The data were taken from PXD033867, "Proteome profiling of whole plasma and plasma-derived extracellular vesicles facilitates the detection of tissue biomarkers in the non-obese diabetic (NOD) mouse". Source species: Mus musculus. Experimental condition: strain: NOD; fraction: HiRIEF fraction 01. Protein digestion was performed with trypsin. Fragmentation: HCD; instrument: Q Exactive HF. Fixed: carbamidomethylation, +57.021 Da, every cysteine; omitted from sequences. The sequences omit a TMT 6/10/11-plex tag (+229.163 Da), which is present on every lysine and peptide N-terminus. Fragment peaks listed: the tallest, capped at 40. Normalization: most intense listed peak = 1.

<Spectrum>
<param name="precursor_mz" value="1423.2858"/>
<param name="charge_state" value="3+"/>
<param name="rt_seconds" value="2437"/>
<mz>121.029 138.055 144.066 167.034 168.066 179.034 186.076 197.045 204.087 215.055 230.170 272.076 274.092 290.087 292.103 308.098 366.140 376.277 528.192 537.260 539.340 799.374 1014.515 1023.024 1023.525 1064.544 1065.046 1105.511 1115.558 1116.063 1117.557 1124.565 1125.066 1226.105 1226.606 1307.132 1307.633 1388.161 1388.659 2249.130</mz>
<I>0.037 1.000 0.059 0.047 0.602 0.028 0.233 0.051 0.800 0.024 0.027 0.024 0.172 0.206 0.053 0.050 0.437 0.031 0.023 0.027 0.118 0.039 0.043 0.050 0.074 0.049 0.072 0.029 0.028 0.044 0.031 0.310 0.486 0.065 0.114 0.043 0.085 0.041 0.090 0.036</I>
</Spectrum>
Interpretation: no confident match